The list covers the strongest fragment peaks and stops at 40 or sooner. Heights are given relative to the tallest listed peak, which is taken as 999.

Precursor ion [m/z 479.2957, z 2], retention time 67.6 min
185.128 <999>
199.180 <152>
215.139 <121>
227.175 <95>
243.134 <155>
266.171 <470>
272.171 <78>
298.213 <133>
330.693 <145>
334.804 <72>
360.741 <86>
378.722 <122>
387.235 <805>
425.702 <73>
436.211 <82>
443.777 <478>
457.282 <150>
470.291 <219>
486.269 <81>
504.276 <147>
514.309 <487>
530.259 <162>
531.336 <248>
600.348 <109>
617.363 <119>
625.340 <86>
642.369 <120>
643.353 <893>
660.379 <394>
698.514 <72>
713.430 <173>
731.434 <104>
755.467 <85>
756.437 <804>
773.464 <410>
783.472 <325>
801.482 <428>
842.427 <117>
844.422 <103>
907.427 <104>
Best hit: ALLETVRR
ID confidence: 0.99
Other possibilities: n/a
Mods: none
Calculated mass: 956.5767 Da
Matched intensity: 77%
Bond coverage: 5 of 7
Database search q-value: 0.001
Source protein: YicC family protein (CT0246, Q8KFS6)
Residues: 90-97
Taxon: Chlorobaculum tepidum
Observed mass: 956.577 Da
Stretches of unproven order: T5-R7
Peak annotations:
| m/z | ion |
|---|---|
| 185.128 | b2 |
| 199.180 | int. LL-28 |
| 215.139 | int. LE-28 |
| 227.175 | int. LL |
| 243.134 | int. LE |
| 266.171 | y4^2+ |
| 298.213 | b3 |
| 330.693 | y5^2+ |
| 378.722 | y6-17^2+ |
| 387.235 | y6^2+ |
| 443.777 | y7^2+ |
| 470.291 | prec-18^2+ |
| 486.269 | int. ETVR |
| 514.309 | y4-17 |
| 531.336 | y4 |
| 642.369 | y5-18 |
| 643.353 | y5-17 |
| 660.379 | y5 |
| 756.437 | y6-17 |
| 773.464 | y6 |
| 783.472 | b7 |

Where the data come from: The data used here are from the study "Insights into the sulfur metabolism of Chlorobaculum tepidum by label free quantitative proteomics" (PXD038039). Organism of origin: Chlorobaculum tepidum TLS. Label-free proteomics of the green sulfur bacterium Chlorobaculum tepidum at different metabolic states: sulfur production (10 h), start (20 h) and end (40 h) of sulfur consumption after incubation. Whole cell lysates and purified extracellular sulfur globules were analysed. Protein cleavage by trypsin. Precursor fragmentation: HCD.